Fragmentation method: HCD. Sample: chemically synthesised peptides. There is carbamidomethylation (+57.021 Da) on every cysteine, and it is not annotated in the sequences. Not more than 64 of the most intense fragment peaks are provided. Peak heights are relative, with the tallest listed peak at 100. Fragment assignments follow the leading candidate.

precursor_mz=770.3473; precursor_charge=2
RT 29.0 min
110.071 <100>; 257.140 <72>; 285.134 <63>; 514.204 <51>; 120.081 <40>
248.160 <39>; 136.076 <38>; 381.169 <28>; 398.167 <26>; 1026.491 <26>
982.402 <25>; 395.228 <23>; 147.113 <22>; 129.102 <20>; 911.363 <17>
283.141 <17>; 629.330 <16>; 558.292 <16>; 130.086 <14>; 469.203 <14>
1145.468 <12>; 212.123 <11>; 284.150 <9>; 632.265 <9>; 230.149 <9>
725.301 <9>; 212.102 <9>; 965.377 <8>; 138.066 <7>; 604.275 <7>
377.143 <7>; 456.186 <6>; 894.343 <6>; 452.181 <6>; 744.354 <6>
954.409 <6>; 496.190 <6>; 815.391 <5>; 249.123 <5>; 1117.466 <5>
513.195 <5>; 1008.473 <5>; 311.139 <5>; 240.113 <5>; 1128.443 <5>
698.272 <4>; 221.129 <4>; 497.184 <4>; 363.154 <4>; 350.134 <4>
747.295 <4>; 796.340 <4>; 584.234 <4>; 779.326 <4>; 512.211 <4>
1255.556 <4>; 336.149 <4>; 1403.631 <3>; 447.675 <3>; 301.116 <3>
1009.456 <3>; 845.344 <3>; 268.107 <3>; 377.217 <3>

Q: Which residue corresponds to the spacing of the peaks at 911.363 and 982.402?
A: The peaks are 71.039 apart, matching alanine (A) with residue mass 71.037.

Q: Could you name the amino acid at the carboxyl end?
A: K, that is, lysine.

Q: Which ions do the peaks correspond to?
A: 110.071 (Imm-H), 120.081 (Imm-F), 129.102 (y1-H2O), 130.086 (y1-NH3), 136.076 (Imm-Y), 147.113 (y1), 212.102 (int PN), 221.129 (int FT-CO), 230.149 (y2-H2O), 248.160 (y2), 249.123 (int FT), 257.140 (a2), 283.141 (int PNA), 285.134 (b2), 301.116 (int NAD), 311.139 (int YF), 350.134 (int DAY), 363.154 (b6++), 377.143 (int FND), 377.217 (y3-H2O), 381.169 (b3-H2O), 395.228 (y3), 398.167 (int DPNA), 447.675 (b8-NH3++), 456.186 (b8++), 469.203 (int PNADA), 496.190 (b4-H2O), 514.204 (b4), 558.292 (y4), 629.330 (y5), 632.265 (int PNADAY), 725.301 (b6), 744.354 (y6), 796.340 (b7), 815.391 (y7), 894.343 (b8-NH3), 911.363 (b8), 954.409 (a9), 965.377 (b9-NH3), 982.402 (b9), 1008.473 (y9-H2O), 1009.456 (y9-NH3), 1026.491 (y9), 1117.466 (a10), 1128.443 (b10-NH3), 1145.468 (b10), 1255.556 (y11)

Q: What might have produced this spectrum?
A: HFNDPNADAYFTK
Conf.: 99%

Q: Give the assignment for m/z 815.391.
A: The peak at m/z 815.391 is the ion y7, which here means the last 7 residues (ADAYFTK), charge 1+.

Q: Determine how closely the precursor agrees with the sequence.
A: The calculated value is m/z 770.3468, and the resulting error is +0.7 ppm.